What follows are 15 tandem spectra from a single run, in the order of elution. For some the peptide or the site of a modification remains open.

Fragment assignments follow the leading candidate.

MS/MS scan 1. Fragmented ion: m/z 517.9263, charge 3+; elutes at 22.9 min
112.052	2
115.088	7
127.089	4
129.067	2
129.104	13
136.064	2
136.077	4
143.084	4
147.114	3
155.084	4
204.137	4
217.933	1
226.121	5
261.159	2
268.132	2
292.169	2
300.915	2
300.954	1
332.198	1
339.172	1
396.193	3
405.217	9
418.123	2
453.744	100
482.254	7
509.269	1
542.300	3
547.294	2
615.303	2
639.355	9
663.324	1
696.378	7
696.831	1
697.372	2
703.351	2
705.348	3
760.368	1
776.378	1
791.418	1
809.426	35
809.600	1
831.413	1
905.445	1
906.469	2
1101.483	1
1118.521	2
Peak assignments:
147.114  y(1) +K
261.159  y(2) +N
332.198  y(3) +A
547.294  y(5) +NT
1118.521  y(10)
705.348  y(12)++ +YK
143.084  b(2) +AA
129.104  y(1)-H2O
615.303  y(11)-NH3++
696.831  y(12)-NH3++
115.088  a(2)
136.077  imm(Y)
Proposed peptide: AAYKVDQNDNTANK
Chance of being right: 90%
Not ruled out: none in contention
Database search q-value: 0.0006

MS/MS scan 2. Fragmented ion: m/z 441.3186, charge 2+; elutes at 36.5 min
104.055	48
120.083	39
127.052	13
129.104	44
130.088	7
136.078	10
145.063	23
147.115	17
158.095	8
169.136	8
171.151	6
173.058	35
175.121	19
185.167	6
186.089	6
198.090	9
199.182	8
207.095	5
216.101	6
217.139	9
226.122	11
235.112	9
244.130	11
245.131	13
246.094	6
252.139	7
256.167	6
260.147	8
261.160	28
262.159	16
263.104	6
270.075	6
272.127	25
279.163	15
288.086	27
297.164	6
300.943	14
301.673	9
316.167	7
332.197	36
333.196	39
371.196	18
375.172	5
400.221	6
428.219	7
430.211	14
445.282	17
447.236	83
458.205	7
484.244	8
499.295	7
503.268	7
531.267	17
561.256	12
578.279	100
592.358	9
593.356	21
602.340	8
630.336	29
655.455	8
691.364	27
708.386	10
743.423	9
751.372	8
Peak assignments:
147.115  y(1) +K
655.455  y(6)
130.088  y(1)-NH3
199.182  a(2)
Proposed peptide: ILIGKPLK
Chance of being right: 85%
Not ruled out: none in contention
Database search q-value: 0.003

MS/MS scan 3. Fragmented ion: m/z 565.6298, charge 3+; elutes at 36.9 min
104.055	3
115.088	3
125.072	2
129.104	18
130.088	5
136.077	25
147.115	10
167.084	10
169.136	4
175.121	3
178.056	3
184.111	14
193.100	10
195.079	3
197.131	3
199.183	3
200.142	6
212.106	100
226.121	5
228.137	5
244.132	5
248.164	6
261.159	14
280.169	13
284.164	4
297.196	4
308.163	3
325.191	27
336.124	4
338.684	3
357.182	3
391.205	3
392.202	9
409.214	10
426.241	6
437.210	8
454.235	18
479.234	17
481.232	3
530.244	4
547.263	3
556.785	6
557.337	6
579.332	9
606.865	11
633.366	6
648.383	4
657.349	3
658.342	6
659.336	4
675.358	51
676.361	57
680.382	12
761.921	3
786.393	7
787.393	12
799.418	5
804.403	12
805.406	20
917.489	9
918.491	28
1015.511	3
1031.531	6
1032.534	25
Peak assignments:
147.115  y(1) +K
248.164  y(2) +T
633.366  y(7)
606.865  y(12)++
680.382  y(13)++ +M[Oxidation]
761.921  y(14)++ +Y
336.124  b(3) +DGY
129.104  y(1)-H2O
130.088  y(1)-NH3
648.383  y(13)-CH4SO++
104.055  imm(M)
136.077  imm(Y)
Proposed peptide: DGYM[Oxidation]VRPVQGASGLTK
Chance of being right: 90%
Not ruled out: none in contention
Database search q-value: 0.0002

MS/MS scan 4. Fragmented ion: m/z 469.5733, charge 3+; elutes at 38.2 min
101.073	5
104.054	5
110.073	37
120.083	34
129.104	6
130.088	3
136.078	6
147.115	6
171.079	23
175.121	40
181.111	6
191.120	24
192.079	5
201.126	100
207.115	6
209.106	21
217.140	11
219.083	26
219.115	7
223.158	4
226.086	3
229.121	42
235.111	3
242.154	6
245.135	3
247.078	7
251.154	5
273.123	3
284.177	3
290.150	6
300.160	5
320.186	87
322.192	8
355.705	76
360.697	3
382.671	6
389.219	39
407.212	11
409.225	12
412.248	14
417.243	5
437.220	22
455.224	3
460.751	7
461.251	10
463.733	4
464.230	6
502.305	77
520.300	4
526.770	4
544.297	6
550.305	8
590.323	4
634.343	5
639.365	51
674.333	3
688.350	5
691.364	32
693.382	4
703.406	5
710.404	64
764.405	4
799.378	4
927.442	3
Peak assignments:
147.115  y(1) +K
284.177  y(2) +H
544.297  y(4) +PY
688.350  y(6) +GS
219.115  b(2) +AF
129.104  y(1)-H2O
130.088  y(1)-NH3
799.378  y(7)-NH3
927.442  y(8)-NH3
463.733  y(8)-H2O++
464.230  y(8)-NH3++
191.120  a(2)
101.073  imm(Q)
104.054  imm(M)
110.073  imm(H)
120.083  imm(F)
136.078  imm(Y)
Proposed peptide: AFMIQQGSPYHK
Chance of being right: 90%
Not ruled out: none in contention
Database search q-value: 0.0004
Probably co-isolated: DIAHIVDR [z=2] - y(1) 175.121, b(2) 229.121, y(2) 290.150, b(3) 300.160, y(3) 389.219, b(4) 437.220, y(4) 502.305, b(5) 550.305, y(5) 639.365, y(6) 710.404, b(7) 764.405

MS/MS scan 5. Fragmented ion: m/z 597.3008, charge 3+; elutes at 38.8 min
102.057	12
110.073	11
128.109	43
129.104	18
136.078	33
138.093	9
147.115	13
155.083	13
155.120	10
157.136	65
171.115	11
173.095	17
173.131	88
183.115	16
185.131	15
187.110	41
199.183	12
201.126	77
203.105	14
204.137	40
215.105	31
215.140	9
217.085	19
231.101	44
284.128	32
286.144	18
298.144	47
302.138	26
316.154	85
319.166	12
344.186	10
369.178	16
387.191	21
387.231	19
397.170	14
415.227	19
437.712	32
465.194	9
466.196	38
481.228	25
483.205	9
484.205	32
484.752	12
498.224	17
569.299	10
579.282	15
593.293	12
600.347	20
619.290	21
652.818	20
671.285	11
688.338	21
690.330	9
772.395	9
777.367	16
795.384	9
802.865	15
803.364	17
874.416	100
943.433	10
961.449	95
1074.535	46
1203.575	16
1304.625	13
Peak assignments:
147.115  y(1) +K
204.137  y(2) +G
319.166  y(3) +D
619.290  y(5) +HY
690.330  y(6) +A
777.367  y(7) +S
874.416  y(8) +P
437.712  y(8)++
961.449  y(9) +S
481.228  y(9)++
1074.535  y(10) +I
1203.575  y(11) +E
1304.625  y(12) +T
652.818  y(12)++
688.338  y(13)++ +A
795.384  y(15)++ +DV
201.126  b(2) +VT
316.154  b(3) +D
415.227  b(4) +V
129.104  y(1)-H2O
187.110  y(2)-NH3
302.138  y(3)-NH3
943.433  y(9)-H2O
593.293  y(11)-H2O++
183.115  b(2)-H2O
298.144  b(3)-H2O
569.299  b(6)-H2O
173.131  a(2)
387.231  a(4)
155.083  int. AT-H2O
171.115  int. VA
173.095  int. AT
203.105  int. TE-CO
215.105  int. DV
217.085  int. TD
231.101  int. TE
286.144  int. DVA
344.186  int. TEI
387.191  int. TDVA
671.285  int. PSAHYD
102.057  imm(E)
110.073  imm(H)
136.078  imm(Y)
Proposed peptide: VTDVATEISPSAHYDGK
Chance of being right: 99%
Not ruled out: none in contention
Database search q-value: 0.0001

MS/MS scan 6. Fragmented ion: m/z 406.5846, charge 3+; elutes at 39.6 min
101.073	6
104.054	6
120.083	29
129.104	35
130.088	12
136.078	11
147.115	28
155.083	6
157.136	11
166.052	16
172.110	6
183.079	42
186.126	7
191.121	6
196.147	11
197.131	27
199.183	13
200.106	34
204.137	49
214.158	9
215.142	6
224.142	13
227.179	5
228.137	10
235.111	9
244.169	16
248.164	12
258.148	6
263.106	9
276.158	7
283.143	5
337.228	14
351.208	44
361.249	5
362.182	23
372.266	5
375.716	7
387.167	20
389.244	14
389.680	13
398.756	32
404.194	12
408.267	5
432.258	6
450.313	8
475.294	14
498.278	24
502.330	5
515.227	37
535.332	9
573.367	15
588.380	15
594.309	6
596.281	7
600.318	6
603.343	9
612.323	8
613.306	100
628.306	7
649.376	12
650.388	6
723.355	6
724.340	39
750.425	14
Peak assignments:
147.115  y(1) +K
244.169  y(2) +P
372.266  y(3) +K
535.332  y(4) +Y
649.376  y(5) +N
750.425  y(6) +T
375.716  y(6)++
432.258  y(7)++ +L
129.104  y(1)-H2O
130.088  y(1)-NH3
224.142  b(2)-H2O
337.228  b(3)-H2O
450.313  b(4)-H2O
101.073  a(1)
214.158  a(2)
136.078  imm(Y)
Proposed peptide: QLILTNYKPK
Chance of being right: 99%
Not ruled out: none in contention
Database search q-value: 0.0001
Probably co-isolated: RDDQIINLTK [z=3] - y(2) 248.164, y(3) 361.249, b(3) 387.167, y(4) 475.294, b(4) 515.227, y(5) 588.380

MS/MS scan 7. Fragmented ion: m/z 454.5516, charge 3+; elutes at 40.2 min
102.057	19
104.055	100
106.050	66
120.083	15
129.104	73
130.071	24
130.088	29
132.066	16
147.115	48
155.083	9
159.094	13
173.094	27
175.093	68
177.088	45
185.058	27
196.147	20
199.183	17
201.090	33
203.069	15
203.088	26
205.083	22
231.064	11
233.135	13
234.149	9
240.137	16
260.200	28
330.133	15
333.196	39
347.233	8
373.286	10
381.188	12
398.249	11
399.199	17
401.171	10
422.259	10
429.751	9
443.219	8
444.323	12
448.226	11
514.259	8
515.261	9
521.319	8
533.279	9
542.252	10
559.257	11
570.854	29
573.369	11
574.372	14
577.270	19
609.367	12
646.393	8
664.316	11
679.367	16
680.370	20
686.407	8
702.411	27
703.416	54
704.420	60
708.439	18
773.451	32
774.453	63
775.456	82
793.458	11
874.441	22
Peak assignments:
147.115  y(1) +K
333.196  y(2) +W
448.226  y(3) +D
577.270  y(4) +E
874.441  y(7) +PSL
231.064  b(2) +DD
129.104  y(1)-H2O
130.088  y(1)-NH3
559.257  y(4)-H2O
203.069  a(2)
102.057  imm(E)
159.094  imm(W)
Proposed peptide: DDEKPSLEDWK
Chance of being right: 90%
Not ruled out: none in contention
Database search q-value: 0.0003

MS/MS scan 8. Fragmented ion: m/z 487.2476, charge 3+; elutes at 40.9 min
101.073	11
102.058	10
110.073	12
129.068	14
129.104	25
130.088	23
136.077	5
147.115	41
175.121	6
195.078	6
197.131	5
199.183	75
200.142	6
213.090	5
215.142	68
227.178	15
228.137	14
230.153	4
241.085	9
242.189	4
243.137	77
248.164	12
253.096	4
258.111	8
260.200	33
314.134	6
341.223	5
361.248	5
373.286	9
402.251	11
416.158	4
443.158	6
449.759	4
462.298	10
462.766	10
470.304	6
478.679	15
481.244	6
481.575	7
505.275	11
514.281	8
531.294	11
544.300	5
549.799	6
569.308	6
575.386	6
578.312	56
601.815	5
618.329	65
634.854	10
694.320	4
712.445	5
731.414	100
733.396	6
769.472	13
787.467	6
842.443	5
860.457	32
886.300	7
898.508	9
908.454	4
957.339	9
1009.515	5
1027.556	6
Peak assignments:
147.115  y(1) +K
260.200  y(2) +L
373.286  y(3) +I
787.467  y(7)
462.766  y(8)++ +H
544.300  y(9)++ +Y
601.815  y(10)++ +D
258.111  b(2) +QE
129.104  y(1)-H2O
130.088  y(1)-NH3
242.189  y(2)-H2O
241.085  b(2)-NH3
886.300  b(7)-NH3
443.158  b(7)-H2O++
957.339  b(8)-NH3
478.679  b(8)-H2O++
101.073  a(1)
481.244  parent-H2O+++
481.575  parent-NH3+++
110.073  imm(H)
136.077  imm(Y)
Proposed peptide: QEDYHDDAIILK
Chance of being right: 99%
Not ruled out: none in contention
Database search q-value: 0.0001

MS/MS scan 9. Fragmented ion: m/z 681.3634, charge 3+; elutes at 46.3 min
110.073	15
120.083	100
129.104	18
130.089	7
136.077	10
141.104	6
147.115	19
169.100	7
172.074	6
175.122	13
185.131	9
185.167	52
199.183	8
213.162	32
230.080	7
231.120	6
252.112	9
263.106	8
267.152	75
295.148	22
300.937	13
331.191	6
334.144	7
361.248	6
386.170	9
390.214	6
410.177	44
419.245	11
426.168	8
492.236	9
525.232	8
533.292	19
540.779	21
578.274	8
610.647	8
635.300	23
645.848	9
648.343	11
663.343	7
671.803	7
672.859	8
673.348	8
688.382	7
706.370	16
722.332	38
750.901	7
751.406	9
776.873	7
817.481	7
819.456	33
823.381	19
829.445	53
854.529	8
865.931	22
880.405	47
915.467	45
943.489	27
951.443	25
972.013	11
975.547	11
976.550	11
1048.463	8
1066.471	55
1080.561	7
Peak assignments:
147.115  y(1) +K
361.248  y(3) +TI
817.481  y(7)
750.901  y(12)++
865.931  y(14)++ +DD
915.467  y(15)++ +V
610.647  y(15)+++
972.013  y(16)++ +L
648.343  y(16)+++
213.162  b(2) +VL
129.104  y(1)-H2O
130.089  y(1)-NH3
185.167  a(2)
110.073  imm(H)
120.083  imm(F)
751.406  y(12)++ M+1
Proposed peptide: VLVDDNREHFVDIETIK
Chance of being right: 90%
Not ruled out: none in contention
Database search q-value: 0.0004
Probably co-isolated: FFDAGTSGGMSGAR [z=2] - y(1) 175.122, b(2) 295.148, y(4) 390.214, b(3) 410.177, y(6) 578.274, y(7) 635.300, y(8) 722.332, y(9) 823.381, y(10) 880.405, y(11) 951.443, y(12) 1066.471

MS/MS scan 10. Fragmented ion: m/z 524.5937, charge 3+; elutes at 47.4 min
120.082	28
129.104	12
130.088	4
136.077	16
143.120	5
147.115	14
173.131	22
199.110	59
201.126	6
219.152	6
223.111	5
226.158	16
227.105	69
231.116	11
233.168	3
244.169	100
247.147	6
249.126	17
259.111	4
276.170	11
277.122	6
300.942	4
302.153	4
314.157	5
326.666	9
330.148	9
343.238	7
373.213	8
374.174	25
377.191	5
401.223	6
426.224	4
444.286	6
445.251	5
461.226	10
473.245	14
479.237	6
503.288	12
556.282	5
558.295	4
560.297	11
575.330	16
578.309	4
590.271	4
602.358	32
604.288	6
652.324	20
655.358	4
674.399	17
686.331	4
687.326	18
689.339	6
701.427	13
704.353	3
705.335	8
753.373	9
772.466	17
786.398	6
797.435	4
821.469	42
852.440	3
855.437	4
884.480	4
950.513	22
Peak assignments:
276.170  y(2) +TR
855.437  y(7)
686.331  y(11)++
201.126  b(2) +SL
374.174  y(3)-NH3
173.131  a(2)
Proposed peptide: SLDNTWHVLDDTR
Chance of being right: 45%
Not ruled out: none in contention

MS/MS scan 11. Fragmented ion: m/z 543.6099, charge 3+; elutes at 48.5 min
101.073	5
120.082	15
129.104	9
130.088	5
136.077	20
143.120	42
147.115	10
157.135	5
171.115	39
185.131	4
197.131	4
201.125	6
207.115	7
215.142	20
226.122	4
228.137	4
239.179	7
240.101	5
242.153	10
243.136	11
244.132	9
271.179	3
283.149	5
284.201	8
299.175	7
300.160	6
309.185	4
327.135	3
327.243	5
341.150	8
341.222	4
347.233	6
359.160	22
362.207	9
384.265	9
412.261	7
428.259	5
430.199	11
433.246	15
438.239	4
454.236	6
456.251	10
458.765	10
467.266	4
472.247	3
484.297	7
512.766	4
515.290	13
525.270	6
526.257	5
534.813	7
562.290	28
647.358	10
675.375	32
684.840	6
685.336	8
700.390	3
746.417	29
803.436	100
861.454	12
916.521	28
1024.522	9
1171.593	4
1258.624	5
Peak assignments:
147.115  y(1) +K
347.233  y(3) +SL
484.297  y(4) +H
647.358  y(5) +Y
861.454  y(7) +DV
1024.522  y(8) +Y
512.766  y(8)++
1171.593  y(9) +F
1258.624  y(10) +S
243.136  b(2) +IE
129.104  y(1)-H2O
130.088  y(1)-NH3
467.266  y(4)-NH3
684.840  y(11)-H2O++
685.336  y(11)-NH3++
215.142  a(2)
101.073  imm(Q)
120.082  imm(F)
136.077  imm(Y)
Proposed peptide: IEQSFYDVYHSLK
Chance of being right: 99%
Not ruled out: none in contention
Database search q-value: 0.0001
Probably co-isolated: GLLGAIEAGGTK [z=2] - b(2) 171.115, b(3) 284.201, b(4) 341.222, y(4) 362.207, b(5) 412.261, y(5) 433.246, y(6) 562.290, y(7) 675.375, y(8) 746.417, y(9) 803.436, y(10) 916.521

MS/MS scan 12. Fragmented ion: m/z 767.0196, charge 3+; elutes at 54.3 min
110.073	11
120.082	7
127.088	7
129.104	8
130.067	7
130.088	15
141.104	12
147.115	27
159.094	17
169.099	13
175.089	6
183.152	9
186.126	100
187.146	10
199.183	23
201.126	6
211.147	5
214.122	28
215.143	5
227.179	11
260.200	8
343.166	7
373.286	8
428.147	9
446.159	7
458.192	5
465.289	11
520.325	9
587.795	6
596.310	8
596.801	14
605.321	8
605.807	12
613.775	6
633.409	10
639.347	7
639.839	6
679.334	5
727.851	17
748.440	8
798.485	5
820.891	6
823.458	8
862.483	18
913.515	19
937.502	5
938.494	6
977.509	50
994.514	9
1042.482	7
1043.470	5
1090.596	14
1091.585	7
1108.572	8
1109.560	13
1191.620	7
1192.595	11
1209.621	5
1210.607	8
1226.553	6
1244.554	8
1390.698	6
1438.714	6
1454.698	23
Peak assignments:
147.115  y(1) +K
1244.554  y(9)
1454.698  y(11) +PI
727.851  y(11)++
820.891  y(12)++ +W
1043.470  y(16)++
214.122  b(2) +NV
343.166  b(3) +E
458.192  b(4) +D
129.104  y(1)-H2O
130.088  y(1)-NH3
1226.553  y(9)-H2O
613.775  y(9)-H2O++
1390.698  y(11)-CH4SO
186.126  a(2)
446.159  int. EDNS
110.073  imm(H)
159.094  imm(W)
Proposed peptide: NVEDNSWPIWAYEHM[Oxidation]YTK
Chance of being right: 60%
Not ruled out: NVEDNSWPIW[Oxidation]AYEHMYTK (confidence 30%)
Positional isomers that this scan does not fully resolve.

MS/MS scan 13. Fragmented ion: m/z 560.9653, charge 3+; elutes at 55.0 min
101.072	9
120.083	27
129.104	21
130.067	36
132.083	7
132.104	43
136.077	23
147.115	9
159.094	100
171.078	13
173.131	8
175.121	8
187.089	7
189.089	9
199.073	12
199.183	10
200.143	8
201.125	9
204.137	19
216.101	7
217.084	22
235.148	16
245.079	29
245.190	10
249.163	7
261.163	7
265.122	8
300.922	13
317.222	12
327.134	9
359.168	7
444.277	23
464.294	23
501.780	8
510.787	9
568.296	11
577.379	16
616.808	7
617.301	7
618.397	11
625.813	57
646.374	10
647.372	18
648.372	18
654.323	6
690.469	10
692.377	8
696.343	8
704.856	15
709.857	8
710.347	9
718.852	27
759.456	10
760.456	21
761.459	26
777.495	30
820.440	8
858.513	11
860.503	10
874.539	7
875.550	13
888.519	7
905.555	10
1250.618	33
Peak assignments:
132.104  y(1) +I
245.190  y(2) +I
692.377  b(6)
820.440  b(7) +Q
510.787  b(9)++ +SL
568.296  b(10)++ +D
1250.618  b(11) +D
625.813  b(11)++
718.852  b(12)++ +W
501.780  b(9)-H2O++
616.808  b(11)-H2O++
617.301  b(11)-NH3++
709.857  b(12)-H2O++
710.347  b(12)-NH3++
101.072  imm(Q)
159.094  imm(W)
Proposed peptide: KPTHEVQSLDDWII
Chance of being right: 99%
Not ruled out: none in contention
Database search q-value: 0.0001

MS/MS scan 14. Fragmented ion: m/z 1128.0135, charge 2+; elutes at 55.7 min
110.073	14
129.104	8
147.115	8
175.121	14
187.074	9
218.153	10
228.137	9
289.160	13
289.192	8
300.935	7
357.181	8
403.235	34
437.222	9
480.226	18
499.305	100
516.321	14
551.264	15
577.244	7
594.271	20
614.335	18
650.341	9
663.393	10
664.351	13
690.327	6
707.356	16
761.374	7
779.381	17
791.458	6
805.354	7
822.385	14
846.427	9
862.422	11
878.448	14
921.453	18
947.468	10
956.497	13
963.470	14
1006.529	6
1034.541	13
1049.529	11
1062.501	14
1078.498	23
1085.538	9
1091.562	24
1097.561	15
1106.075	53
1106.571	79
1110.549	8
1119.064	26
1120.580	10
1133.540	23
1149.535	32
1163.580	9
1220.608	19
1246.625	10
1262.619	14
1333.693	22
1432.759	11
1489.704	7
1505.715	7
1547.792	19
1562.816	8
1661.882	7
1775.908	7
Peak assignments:
175.121  y(1) +R
499.305  y(4) +PIN
614.335  y(5) +D
761.374  y(6) +M[Oxidation]
862.422  y(7) +T
963.470  y(8) +T
1078.498  y(9) +D
1149.535  y(10) +A
1262.619  y(11) +L
1505.715  y(13) +DQ
228.137  b(3) +GLG
357.181  b(4) +E
1085.538  y(10)-CH4SO
Proposed peptide: GLGEMDFDQLADTTM[Oxidation]DPINR
Chance of being right: 98%
Not ruled out: none in contention
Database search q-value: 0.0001

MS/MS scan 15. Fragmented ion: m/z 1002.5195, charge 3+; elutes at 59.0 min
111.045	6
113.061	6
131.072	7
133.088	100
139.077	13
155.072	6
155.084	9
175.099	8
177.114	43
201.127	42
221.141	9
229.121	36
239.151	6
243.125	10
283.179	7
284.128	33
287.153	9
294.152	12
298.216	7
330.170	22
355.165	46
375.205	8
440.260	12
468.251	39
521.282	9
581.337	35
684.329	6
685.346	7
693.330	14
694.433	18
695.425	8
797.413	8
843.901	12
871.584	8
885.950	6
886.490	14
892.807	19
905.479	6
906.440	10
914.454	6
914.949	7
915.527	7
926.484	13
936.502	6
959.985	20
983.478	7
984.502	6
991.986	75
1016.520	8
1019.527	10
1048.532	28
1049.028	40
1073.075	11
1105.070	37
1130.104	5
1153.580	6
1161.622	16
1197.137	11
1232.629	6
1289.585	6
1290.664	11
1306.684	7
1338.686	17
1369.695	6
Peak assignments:
294.152  y(2) +M[Oxidation]K
521.282  y(4) +QV
693.330  y(6) +GD
906.440  y(8) +NV
1019.527  y(9) +I
1232.629  y(11) +NV
1369.695  y(12) +H
685.346  y(12)++
885.950  y(15)++ +NTW
991.986  y(17)++ +PD
1048.532  y(18)++ +I
1105.070  y(19)++ +I
1161.622  y(20)++ +I
1197.137  y(21)++ +A
1338.686  y(24)++ +PGE
926.484  y(25)+++ +T
229.121  b(2) +DI
330.170  b(3) +T
684.329  b(7)
797.413  b(8) +I
959.985  y(17)-CH4SO++
983.478  y(17)-NH3++
1073.075  y(19)-CH4SO++
1306.684  y(24)-CH4SO++
201.127  a(2)
284.128  int. PGE
298.216  int. AII
355.165  int. PGEA
468.251  int. PGEAI
581.337  int. PGEAII
1049.028  y(18)++ M+1
Proposed peptide: DITPGEAIIIPDNTWHNVINVGDQVM[Oxidation]K
Chance of being right: 99%
Not ruled out: none in contention
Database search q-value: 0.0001

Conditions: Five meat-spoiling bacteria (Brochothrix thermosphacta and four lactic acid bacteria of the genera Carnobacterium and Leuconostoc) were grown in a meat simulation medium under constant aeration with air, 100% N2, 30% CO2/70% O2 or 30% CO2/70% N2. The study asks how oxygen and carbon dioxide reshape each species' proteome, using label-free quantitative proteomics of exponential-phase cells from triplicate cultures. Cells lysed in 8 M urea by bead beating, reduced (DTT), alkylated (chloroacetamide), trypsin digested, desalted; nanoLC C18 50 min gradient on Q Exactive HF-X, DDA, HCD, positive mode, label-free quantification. Proteins were digested with trypsin. Acquisition details: instrument Q Exactive HF-X, fragmentation HCD.